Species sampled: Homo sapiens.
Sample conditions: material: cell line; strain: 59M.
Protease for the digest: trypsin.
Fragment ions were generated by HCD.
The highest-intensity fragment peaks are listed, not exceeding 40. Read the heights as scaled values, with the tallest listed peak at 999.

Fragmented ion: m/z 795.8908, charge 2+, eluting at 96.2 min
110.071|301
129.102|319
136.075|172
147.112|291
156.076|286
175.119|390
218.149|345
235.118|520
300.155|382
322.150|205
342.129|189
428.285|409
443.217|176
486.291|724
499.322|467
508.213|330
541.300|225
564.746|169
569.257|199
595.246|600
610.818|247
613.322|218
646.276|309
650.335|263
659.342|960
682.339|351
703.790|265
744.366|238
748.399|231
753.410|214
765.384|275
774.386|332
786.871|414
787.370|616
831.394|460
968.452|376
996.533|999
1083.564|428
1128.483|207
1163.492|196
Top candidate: [+43.0058]-ETPHSPGVEDAPIAK
Conf.: very high
Modified residues: carbamylation on the N-terminus; Molecular formula: C68H107N19O25; Calculated monoisotopic mass: 1589.7686 Da; Mass error: -0.9 ppm; Share of listed intensity explained: 54%; Bonds covered: 8 of 14; From protein: LIM domain and actin-binding protein 1 (LIMA1, Q9UHB6); Residues: 486-500; Taxon: Homo sapiens
Peak annotations:
110.071|301 [H immonium]
129.102|319 [y1-18]
136.075|172 [?]
147.112|291 [y1]
156.076|286 [?]
175.119|390 [?]
218.149|345 [y2]
235.118|520 [int(PH)]
300.155|382 [?]
322.150|205 [int(PHS)]
342.129|189 [?]
428.285|409 [y4]
443.217|176 [?]
486.291|724 [?]
499.322|467 [y5]
508.213|330 [b4]
541.300|225 [?]
564.746|169 [?]
569.257|199 [int(PGVEDA)]
595.246|600 [b5]
610.818|247 [y12^2]
613.322|218 [?]
646.276|309 [?]
650.335|263 [y13-18^2]
659.342|960 [y13^2]
682.339|351 [?]
703.790|265 [?]
744.366|238 [?]
748.399|231 [?]
753.410|214 [?]
765.384|275 [?]
774.386|332 [?]
786.871|414 [?]
787.370|616 [p-17^2]
831.394|460 [?]
968.452|376 [?]
996.533|999 [y10]
1083.564|428 [y11]
1128.483|207 [?]
1163.492|196 [b11]